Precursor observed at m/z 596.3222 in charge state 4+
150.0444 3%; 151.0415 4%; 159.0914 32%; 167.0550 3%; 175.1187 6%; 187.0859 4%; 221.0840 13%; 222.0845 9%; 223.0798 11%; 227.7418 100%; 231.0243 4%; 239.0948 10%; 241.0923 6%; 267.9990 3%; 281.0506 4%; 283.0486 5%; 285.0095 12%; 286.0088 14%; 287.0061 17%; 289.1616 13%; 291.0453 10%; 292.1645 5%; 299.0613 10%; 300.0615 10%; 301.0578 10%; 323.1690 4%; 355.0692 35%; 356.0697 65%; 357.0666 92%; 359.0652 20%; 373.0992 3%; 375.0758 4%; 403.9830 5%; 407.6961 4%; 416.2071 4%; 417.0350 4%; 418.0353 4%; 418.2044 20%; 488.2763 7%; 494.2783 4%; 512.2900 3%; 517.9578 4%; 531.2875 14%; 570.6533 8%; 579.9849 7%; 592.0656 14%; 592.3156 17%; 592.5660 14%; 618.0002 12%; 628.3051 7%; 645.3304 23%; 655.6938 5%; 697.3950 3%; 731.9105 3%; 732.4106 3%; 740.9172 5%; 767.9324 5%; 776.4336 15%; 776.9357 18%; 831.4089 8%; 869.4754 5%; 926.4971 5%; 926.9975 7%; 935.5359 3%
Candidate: (ac)-AAYKLVLIRHGESAWNLENR
Probability correct: 90%
Calculated monoisotopic mass: 2381.2604 Da | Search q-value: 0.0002 | Stretches of unproven order: A1-E12
Explained peaks:
- 159.0914: imm W
- 175.1187: y1
- 289.1616: y2
- 323.1690: y5^2
- 407.6961: y6-NH3^2
- 416.2071: y6^2
- 418.2044: y3
- 494.2783: b13^3
- 517.9578: b14^3
- 531.2875: y4
- 579.9849: b15^3
- 592.0656: p-NH3^4
- 592.3156: p-NH3^4 iso1
- 592.5660: p-NH3^4 iso2
- 618.0002: b16^3
- 628.3051: y5-NH3
- 645.3304: y5
- 655.6938: b17^3
- 697.3950: b12^2
- 731.9105: b13-H2O^2
- 732.4106: b13-H2O^2 iso1
- 740.9172: b13^2
- 776.4336: b14^2
- 776.9357: b14^2 iso1
- 831.4089: y6
- 869.4754: b15^2
- 926.4971: b16^2
- 926.9975: b16^2 iso1

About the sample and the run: The proteins were cleaved with trypsin. The technique used to fragment the peptides was HCD.